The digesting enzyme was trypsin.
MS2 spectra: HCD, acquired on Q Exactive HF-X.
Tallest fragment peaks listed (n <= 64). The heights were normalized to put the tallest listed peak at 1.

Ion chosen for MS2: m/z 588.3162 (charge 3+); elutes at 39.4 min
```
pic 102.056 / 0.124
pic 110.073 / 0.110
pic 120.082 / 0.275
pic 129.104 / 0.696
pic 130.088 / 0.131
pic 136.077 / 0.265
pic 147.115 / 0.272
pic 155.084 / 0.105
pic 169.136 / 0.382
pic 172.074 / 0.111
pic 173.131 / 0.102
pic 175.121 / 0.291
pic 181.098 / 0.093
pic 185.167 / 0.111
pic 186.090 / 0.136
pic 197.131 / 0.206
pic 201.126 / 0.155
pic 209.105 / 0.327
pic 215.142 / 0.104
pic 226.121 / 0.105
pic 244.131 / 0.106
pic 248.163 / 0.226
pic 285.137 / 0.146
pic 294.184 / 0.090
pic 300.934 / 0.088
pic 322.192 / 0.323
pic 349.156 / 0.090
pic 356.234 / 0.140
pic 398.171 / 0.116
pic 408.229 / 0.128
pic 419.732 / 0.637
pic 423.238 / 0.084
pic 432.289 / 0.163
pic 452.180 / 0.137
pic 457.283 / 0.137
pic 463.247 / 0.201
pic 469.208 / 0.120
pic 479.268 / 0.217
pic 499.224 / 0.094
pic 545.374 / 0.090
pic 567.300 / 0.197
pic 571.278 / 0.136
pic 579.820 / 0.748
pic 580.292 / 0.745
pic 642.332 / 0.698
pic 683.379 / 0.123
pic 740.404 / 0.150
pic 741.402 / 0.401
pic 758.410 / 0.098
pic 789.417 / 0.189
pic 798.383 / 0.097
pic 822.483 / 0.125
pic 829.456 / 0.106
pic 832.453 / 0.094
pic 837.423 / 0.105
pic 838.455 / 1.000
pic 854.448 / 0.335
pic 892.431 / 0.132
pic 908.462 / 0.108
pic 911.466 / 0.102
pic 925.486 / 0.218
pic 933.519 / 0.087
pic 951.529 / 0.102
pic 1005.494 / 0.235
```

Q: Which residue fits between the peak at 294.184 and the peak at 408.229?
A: The gap is 114.045, which matches asparagine (N), residue mass 114.043.

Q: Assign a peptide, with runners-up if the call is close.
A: KVQTPEGNAPVYANFK
P(correct): 99%

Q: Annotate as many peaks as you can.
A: 102.056 is imm E | 120.082 is imm F | 129.104 is y1-H2O | 130.088 is y1-NH3 | 136.077 is imm Y | 147.115 is y1 | 169.136 is PV-CO internal | 172.074 is GN internal | 186.090 is NA internal | 197.131 is PV internal | 294.184 is y2 | 349.156 is YAN internal | 356.234 is b3 | 398.171 is PEGN internal | 408.229 is y3 | 419.732 is y7++ | 457.283 is b4 | 463.247 is b9++ | 479.268 is y4 | 642.332 is y5 | 683.379 is b6 | 740.404 is b7 | 741.402 is y6 | 837.423 is b8-NH3 | 838.455 is y7 | 854.448 is b8 | 908.462 is b9-NH3 | 925.486 is b9
Another precursor seems to contribute: QPEGGYIAITK [z=2] - 226.121 is b2 | 248.163 is y2 | 432.289 is y4 | 469.208 is b5 | 545.374 is y5 | 822.483 is y8 | 951.529 is y9